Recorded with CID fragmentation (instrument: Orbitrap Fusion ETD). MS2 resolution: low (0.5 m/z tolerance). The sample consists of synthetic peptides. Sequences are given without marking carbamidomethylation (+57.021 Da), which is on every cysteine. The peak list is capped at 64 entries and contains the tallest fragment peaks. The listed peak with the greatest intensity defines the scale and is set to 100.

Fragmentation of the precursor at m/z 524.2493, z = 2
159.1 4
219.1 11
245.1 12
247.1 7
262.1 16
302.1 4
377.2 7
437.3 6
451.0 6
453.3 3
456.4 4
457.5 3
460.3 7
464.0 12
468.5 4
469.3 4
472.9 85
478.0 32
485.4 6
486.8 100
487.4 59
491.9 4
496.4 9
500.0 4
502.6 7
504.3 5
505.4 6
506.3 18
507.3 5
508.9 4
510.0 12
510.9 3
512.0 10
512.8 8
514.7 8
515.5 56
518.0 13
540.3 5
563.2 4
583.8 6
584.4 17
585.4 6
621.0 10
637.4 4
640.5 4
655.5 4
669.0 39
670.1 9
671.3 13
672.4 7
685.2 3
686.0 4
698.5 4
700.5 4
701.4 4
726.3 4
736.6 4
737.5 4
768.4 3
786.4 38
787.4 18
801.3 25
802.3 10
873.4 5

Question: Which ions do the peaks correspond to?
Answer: 262.1 is y_2, 377.2 is y_3, 464.0 is y_4, 563.2 is y_5, 801.3 is y_7, 247.1 is b_2, 584.4 is b_5, 671.3 is b_6, 786.4 is b_7, 486.8 is b_8^2, 245.1 is y_2-NH3, 768.4 is b_7-H2O, 219.1 is a_2, 515.5 is precursor-H2O^2, 159.1 is immonium W, 585.4 is b_5 13C, 672.4 is b_6 13C, 787.4 is b_7 13C, 802.3 is y_7 13C

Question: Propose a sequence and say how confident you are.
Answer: FVTHVSDWG (99%)